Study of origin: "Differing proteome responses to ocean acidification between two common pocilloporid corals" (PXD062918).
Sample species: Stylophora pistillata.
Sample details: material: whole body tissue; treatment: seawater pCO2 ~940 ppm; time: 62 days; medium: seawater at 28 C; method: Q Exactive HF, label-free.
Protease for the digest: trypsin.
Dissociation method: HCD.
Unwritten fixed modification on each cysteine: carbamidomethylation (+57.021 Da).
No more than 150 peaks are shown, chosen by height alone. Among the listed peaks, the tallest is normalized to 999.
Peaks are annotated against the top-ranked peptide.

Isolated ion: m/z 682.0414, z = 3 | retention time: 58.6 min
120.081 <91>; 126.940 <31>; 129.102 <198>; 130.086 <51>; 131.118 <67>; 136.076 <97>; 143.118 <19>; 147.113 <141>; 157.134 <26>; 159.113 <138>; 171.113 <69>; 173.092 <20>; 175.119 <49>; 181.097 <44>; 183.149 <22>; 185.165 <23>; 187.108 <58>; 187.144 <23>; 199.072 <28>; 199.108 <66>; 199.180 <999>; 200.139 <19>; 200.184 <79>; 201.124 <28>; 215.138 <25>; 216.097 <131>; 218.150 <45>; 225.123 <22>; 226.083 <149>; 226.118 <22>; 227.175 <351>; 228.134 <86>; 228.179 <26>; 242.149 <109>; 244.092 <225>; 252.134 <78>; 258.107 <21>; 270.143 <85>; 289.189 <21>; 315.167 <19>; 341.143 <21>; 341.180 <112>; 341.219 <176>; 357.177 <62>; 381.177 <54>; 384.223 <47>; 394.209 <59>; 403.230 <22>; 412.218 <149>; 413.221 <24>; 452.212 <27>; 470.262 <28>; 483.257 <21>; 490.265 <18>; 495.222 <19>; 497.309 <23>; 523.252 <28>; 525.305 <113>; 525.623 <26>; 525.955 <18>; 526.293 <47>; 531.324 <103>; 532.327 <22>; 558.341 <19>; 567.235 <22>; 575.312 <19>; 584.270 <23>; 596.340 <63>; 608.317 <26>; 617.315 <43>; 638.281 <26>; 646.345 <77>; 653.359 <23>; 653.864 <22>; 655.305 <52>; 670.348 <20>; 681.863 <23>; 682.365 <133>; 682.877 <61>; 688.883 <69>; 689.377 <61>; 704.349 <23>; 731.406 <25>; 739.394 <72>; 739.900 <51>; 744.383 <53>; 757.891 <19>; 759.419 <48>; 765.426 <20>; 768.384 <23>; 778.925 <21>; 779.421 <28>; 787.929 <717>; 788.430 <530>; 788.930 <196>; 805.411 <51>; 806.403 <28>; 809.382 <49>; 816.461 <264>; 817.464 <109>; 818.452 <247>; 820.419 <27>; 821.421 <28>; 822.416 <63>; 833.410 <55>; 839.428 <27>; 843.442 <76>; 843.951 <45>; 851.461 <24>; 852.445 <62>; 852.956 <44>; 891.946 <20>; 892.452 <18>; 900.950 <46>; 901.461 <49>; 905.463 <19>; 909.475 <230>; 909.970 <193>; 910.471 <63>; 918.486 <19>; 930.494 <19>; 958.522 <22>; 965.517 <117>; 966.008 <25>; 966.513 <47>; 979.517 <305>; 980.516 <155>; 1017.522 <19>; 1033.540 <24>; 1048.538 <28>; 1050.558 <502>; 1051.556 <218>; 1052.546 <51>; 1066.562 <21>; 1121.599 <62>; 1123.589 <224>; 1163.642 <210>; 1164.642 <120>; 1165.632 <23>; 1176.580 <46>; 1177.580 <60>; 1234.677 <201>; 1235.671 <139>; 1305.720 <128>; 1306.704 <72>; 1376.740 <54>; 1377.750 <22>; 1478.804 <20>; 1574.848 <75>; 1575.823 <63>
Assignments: 129.102 is y1-H2O, 130.086 is y1-NH3, 136.076 is imm Y, 143.118 is internal GL-CO, 147.113 is y1, 171.113 is internal GL, 173.092 is internal TA, 181.097 is internal PT-H2O, 199.108 is internal PT, 199.180 is a2, 200.139 is y2-H2O, 200.184 is a2 13C, 201.124 is y2-NH3, 216.097 is internal NE-CO, 218.150 is y2, 226.083 is internal NE-H2O, 227.175 is b2, 228.134 is internal IN, 228.179 is b2 13C, 244.092 is internal NE, 252.134 is internal PTA-H2O, 270.143 is internal PTA, 289.189 is y3, 315.167 is y6-NH3(2+), 341.143 is internal NEP, 341.180 is internal PTAA, 341.219 is b3, 357.177 is internal INE, 403.230 is y4, 412.218 is internal PTAAA, 413.221 is internal PTAAA 13C, 470.262 is b4, 490.265 is y9(2+), 525.305 is internal PTAAAI, 531.324 is y5, 532.327 is y5 13C, 646.345 is y6, 653.359 is y13(2+), 653.864 is y13(2+) 13C, 688.883 is y14(2+), 739.394 is b7, 778.925 is y16-H2O(2+), 779.421 is y16-NH3(2+), 787.929 is y16(2+), 788.430 is y16(2+) 13C, 788.930 is y16(2+) 13C2, 816.461 is y8, 817.464 is y8 13C, 843.442 is y17-H2O(2+), 843.951 is y17-H2O(2+) 13C, 852.445 is y17(2+), 900.950 is y18-NH3(2+), 905.463 is b18-NH3(2+), 909.475 is y18(2+), 909.970 is y18(2+) 13C, 910.471 is y18(2+) 13C2, 979.517 is y9, 980.516 is y9 13C, 1033.540 is y10-NH3, 1050.558 is y10, 1051.556 is y10 13C, 1163.642 is y11, 1164.642 is y11 13C, 1234.677 is y12, 1235.671 is y12 13C, 1305.720 is y13, 1376.740 is y14, 1377.750 is y14 13C, 1574.848 is y16
Proposed peptide: IINEPTAAAIAYGLDKNAAK
Conf.: 99%
Competing matches: n/a
Elemental formula: C91H150N24O29; Theoretical neutral mass: 2043.1001 Da; Error: +1.1 ppm; Bonds covered: 16 of 19; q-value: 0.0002; Protein match: Heat shock cognate 71 kDa protein (HSPA8, A0A2B4S326); Residues: 172-191; Order taken from the database: P5-T6, G13-L14